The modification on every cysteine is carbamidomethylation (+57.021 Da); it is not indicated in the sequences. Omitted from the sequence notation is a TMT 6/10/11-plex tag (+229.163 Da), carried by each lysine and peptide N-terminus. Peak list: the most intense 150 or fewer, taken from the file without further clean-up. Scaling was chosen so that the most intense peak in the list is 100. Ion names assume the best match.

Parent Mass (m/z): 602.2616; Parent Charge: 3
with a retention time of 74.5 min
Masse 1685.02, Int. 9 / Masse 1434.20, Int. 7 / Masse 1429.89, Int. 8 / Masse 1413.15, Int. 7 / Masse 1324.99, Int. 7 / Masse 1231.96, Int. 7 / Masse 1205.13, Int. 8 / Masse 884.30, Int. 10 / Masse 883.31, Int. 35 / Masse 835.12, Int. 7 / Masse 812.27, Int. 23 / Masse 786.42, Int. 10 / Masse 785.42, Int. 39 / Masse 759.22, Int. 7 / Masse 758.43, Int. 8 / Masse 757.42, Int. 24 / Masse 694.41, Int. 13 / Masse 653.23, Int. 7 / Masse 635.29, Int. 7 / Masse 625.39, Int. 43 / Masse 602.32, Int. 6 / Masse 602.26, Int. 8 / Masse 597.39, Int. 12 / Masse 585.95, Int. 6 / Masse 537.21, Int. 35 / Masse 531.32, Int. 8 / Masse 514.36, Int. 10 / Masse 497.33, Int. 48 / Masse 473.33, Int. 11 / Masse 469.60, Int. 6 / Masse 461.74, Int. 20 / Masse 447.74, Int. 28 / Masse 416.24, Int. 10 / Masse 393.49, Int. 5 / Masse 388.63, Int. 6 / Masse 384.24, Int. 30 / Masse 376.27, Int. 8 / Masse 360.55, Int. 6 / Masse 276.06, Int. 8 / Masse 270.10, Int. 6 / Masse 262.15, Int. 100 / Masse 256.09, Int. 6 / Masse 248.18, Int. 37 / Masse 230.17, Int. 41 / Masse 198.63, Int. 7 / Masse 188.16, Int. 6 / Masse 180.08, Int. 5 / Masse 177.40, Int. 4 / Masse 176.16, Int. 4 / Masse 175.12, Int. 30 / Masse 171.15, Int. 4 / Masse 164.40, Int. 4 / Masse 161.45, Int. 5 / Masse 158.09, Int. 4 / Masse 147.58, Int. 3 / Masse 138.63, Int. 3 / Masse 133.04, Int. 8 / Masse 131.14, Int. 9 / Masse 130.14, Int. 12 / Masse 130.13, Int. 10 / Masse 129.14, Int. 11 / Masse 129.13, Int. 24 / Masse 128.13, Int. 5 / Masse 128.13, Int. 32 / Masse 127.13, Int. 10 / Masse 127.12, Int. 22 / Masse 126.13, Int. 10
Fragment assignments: 175.12 is y1, 262.15 is y2, 537.21 is y4, 812.27 is y6, 883.31 is y7, 384.24 is b2, 497.33 is b3, 625.39 is b4, 785.42 is b5, 461.74 is b6²⁺, 158.09 is y1-NH3, 597.39 is a4, 757.42 is a5, 602.26 is parent³⁺, 276.06 is internal CD, 133.04 is C(cam) immonium, 230.17 is whole tag, 126.13 is tag reporter, 127.12 is tag reporter, 127.13 is tag reporter, 128.13 is tag reporter, 128.13 is tag reporter, 129.13 is tag reporter, 129.14 is tag reporter, 130.13 is tag reporter, 130.14 is tag reporter, 131.14 is tag reporter, 758.43 is a5 isotope, 786.42 is b5 isotope, 884.30 is y7 isotope
Call: PGLQCHACDCDSR 0.99
Modifications: only the fixed ones | Molecular formula: C67[13C]4H114N23[15N]O25S3 | Precursor error: -1.3 ppm | Explained intensity: 70% | Cleavages seen: 9 of 12 | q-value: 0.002 | From protein: Laminin subunit beta-2 (LAMB2, P55268) | Species: Homo sapiens | Cleavage: one end was not made by the enzyme

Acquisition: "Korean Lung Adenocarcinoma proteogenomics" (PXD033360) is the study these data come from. The sample is from Homo sapiens. Conditions of this sample: material: lung tissue; clinical group: never-smoker lung adenocarcinoma without EGFR or ALK alteration; extract: tryptic peptides, high-pH reversed-phase fraction, global proteome; fraction: 4. For digestion, trypsin was used. Instrument used: Q Exactive. Fragmentation used: HCD.